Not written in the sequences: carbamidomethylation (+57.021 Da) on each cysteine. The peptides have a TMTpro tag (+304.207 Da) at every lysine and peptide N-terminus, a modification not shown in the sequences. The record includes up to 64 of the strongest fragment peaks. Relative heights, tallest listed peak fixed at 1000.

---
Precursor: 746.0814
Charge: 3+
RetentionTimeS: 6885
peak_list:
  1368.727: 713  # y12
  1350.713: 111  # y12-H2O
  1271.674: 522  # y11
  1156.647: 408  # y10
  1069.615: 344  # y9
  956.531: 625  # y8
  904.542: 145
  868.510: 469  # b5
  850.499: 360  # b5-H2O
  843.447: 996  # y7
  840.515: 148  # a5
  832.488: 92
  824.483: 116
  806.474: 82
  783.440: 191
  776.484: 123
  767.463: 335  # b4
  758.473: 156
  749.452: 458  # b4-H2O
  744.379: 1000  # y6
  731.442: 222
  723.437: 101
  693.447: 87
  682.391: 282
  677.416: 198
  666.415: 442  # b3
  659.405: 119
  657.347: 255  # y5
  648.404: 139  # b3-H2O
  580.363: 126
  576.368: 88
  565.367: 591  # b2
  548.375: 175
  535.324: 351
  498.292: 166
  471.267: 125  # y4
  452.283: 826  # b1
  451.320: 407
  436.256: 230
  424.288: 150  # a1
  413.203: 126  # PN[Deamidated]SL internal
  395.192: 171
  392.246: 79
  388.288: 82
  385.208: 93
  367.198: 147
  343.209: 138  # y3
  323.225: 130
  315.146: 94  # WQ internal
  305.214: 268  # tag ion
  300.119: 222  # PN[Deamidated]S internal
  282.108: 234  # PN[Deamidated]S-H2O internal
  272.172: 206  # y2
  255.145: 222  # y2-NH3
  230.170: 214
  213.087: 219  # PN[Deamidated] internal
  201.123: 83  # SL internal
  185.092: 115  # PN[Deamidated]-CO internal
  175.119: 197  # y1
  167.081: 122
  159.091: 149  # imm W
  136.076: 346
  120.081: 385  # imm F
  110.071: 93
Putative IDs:
1. FLTTTPN[Deamidated]SLLVSWQAPR (near certain)
Calculated monoisotopic mass: 2235.2224 Da
Precursor mass error: -0.0 ppm
Cleavages seen: 16 of 16
Protein match: Fibronectin (Fn1, P11276)
Residues: 2001-2017
Species: Mus musculus
Observed mass: 2235.222 Da
Residues whose order the peaks leave open: none

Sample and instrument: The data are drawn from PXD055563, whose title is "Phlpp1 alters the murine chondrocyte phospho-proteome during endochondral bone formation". Taxon: Mus musculus. The sample: material: chondrocytes; extract: total protein (unenriched); fraction: 07. Digestion: trypsin. Instrument: Orbitrap Fusion Lumos.